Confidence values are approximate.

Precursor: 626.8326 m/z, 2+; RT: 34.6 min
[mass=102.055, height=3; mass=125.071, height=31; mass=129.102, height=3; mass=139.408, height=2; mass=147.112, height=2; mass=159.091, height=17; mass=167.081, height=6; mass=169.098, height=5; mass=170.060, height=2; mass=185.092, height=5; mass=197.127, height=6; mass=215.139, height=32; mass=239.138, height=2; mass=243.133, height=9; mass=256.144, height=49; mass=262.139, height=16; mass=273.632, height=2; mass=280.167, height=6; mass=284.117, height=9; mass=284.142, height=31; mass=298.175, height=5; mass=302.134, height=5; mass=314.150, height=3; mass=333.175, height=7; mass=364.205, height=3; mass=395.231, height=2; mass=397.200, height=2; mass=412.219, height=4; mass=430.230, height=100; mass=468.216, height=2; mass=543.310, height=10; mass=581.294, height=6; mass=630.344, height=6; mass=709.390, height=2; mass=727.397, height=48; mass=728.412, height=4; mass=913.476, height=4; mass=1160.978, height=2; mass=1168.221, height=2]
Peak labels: a1 at 102.06, y1-H2O at 129.10, y1 at 147.11, imm W at 159.09, int PS-H2O at 167.08, int PA at 169.10, int PS at 185.09, a2 at 215.14, b2 at 243.13, y2 at 262.14, int PSI-H2O at 280.17, int PSI at 298.18, y3 at 333.18, y7++ at 364.21, int PSIP at 395.23, y4-H2O at 412.22, y4 at 430.23, y5 at 543.31, int PSIPAD at 581.29, y6 at 630.34, y7-H2O at 709.39, y7 at 727.40, y8 at 913.48
Likeliest peptide: ELPWPSIPADK
Conf.: 0.99
Competing matches: none found
Modified residues: none | Calculated mass: 1251.6499 Da | Precursor mass error: +0.6 ppm | Explained intensity: 66% | Protein match: Dihydrofolate reductase HdrA (hdrA, P15093) | Location: 20-30 | Observed mass: 1251.651 Da | Cleavage: one end was not made by the enzyme | Order not shown by the fragments: E1-L2

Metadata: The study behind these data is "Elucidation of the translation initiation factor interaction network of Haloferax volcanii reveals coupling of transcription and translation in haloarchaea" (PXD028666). This one is from Haloferax volcanii. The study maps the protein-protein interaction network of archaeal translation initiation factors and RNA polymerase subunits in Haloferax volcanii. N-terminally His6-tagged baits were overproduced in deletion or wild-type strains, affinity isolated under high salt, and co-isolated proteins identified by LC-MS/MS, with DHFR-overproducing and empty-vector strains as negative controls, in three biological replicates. Nickel-chelating Sepharose affinity eluates dialyzed, trypsin digested, C18 desalted; nanoLC on 50 cm C18 column, Orbitrap Velos Pro, data-dependent CID or HCD MS/MS; Proteome Discoverer SEQUEST search. The sample: material: cytoplasmic extract, nickel affinity eluate; extract: His6-tag co-affinity isolation, tryptic digest. Enzyme: trypsin. Recorded with HCD fragmentation (instrument: LTQ Orbitrap Velos).